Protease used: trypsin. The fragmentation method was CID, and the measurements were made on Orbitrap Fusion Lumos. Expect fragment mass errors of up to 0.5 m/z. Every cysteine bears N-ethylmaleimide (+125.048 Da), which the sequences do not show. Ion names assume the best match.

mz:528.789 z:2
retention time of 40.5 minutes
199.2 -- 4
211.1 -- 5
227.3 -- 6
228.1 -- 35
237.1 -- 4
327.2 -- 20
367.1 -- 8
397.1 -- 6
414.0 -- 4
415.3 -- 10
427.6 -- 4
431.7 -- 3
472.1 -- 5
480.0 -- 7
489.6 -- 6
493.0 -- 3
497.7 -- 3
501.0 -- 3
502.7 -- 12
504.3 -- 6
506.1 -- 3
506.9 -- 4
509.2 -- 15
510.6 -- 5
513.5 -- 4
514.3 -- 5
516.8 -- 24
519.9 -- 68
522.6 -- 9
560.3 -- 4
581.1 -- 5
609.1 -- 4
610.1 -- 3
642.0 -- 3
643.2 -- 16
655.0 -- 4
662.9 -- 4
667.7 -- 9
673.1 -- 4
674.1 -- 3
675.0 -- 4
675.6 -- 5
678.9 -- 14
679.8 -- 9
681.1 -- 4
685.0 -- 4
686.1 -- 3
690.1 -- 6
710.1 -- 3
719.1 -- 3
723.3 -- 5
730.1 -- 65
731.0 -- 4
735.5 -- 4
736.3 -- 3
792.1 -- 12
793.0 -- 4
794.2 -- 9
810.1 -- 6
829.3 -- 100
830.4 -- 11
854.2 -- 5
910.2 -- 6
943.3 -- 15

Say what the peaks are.
211.1: b2-NH3, 228.1: b2, 327.2: b3, 367.1: y3, 397.1: b4-NH3, 414.0: b4, 415.3: y7++, 480.0: y4, 519.9: parent-H2O++, 643.2: y5, 690.1: b6, 730.1: y6, 731.0: y6 isotope, 829.3: y7, 830.4: y7 isotope, 910.2: b8, 943.3: y8

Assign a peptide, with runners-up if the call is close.
INVSYIGYK
P(correct): 99%

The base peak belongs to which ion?
The signal at m/z 829.3 corresponds to y7, namely the last 7 residues (VSYIGYK), charge 1+.

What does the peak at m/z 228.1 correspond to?
The peak at m/z 228.1 is assigned to b2, which represents the first 2 residues (IN), charge 1+.